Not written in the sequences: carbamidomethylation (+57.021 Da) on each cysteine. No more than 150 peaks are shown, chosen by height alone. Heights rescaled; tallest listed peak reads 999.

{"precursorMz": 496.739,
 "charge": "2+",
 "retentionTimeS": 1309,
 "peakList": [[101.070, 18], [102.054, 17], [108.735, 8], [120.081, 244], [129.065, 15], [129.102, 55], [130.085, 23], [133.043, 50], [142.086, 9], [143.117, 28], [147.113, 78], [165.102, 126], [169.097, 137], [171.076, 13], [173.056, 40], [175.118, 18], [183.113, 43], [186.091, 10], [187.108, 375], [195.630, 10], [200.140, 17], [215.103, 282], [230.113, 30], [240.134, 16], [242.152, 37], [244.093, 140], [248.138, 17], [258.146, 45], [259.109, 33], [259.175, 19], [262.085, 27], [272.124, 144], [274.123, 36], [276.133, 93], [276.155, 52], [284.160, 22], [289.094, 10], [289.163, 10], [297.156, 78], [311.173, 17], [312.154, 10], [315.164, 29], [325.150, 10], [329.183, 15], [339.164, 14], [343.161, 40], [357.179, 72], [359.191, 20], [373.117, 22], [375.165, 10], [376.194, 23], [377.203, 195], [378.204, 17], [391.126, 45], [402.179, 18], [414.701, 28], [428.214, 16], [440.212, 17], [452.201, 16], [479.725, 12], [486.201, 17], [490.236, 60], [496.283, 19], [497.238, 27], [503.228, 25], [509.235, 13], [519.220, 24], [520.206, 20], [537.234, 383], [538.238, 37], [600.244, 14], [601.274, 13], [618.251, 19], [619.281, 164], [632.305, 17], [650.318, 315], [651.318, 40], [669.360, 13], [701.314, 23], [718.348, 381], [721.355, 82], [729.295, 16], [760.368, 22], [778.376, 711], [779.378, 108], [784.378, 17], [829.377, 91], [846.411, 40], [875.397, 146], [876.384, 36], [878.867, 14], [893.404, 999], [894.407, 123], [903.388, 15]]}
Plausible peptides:
1. VDGALCTEK (0.99)
Modifications: only the fixed ones
Elemental formula: C40H69N11O16S
Cleavages seen: 8 of 8
Assignments: internal GA-CO = 101.070, imm(E) = 102.054, internal GA = 129.065, y_1-H2O = 129.102, y_1-NH3 = 130.085, imm(C(cam)) = 133.043, y_1 = 147.113, internal DG = 173.056, a_2 = 187.108, b_2 = 215.103, internal GAL = 242.152, internal DGA = 244.093, y_2-H2O = 258.146, internal CT = 262.085, b_3 = 272.124, internal LC = 274.123, y_2 = 276.155, a_4 = 315.164, b_4-H2O = 325.150, b_4 = 343.161, internal DGAL = 357.179, y_3-H2O = 359.191, internal CTE-H2O = 373.117, y_3 = 377.203, y_3 13C = 378.204, internal CTE = 391.126, internal GALC = 402.179, y_4-H2O = 519.220, y_4-NH3 = 520.206, y_4 = 537.234, y_4 13C = 538.238, y_5-H2O = 632.305, y_5 = 650.318, y_5 13C = 651.318, y_6 = 721.355, y_7-H2O = 760.368, y_7 = 778.376, y_7 13C = 779.378, y_8-H2O = 875.397, y_8-NH3 = 876.384, y_8 = 893.404, y_8 13C = 894.407
Likely co-fragmented peptide: FQVENSNR, charge 2, m/z 497.24; its peaks: y_1 = 175.118, b_2 = 276.133, y_2 = 289.163, y_3 = 376.194, y_4 = 490.236, y_5 = 619.281, y_6 = 718.348, y_7 = 846.411

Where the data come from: Protease for the digest: trypsin. Acquired on LTQ Orbitrap Elite.